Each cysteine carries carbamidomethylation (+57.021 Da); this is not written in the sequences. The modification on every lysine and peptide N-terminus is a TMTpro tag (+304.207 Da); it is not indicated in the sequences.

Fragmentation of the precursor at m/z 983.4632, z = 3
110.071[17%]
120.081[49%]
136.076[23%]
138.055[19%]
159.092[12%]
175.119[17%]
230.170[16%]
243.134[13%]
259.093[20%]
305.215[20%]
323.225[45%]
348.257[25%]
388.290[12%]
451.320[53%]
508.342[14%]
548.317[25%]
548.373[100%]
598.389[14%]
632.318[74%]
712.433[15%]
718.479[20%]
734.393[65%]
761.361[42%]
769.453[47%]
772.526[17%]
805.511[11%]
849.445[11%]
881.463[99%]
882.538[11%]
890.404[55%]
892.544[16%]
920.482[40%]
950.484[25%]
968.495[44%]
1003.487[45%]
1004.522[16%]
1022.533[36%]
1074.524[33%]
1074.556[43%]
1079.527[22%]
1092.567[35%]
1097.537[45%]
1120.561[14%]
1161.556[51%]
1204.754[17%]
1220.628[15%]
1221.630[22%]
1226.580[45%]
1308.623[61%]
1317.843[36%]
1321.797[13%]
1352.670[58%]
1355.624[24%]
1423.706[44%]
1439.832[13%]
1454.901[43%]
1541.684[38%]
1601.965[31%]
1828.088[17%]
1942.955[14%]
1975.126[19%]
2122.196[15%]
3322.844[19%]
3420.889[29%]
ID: GWWFSEEEADVFSALEEPTVCR
Confidence: 99%
Mods: only the fixed ones; Error: +0.6 ppm; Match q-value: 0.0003; Protein match: Esterase OVCA2 (Ovca2, A6HGP6); Order taken from the database: G1-W2, A9-D10, P18-C21
Annotation: 175.119 [y1], 632.318 [y5], 761.361 [y6], 890.404 [y7], 1003.487 [y8], 1074.524 [y9], 1161.556 [y10], 1308.623 [y11], 548.317 [b2], 734.393 [b3], 881.463 [b4], 968.495 [b5], 1097.537 [b6], 1226.580 [b7], 1355.624 [b8], 1541.684 [b10], 950.484 [b5-H2O], 1079.527 [b6-H2O], 243.134 [int(LE)], 259.093 [int(EE)], 120.081 [immonium F], 159.092 [immonium W], 305.215 [intact tag]

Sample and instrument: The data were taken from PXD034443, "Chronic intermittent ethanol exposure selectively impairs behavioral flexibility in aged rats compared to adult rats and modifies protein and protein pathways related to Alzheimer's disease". The sample derives from Rattus norvegicus. Experimental condition: material: hippocampus; time: aged (70 weeks old at start); tmt mix: ethanol gavage and water gavage rats; fraction: 21. The protease used was trypsin. Recorded on Q Exactive HF.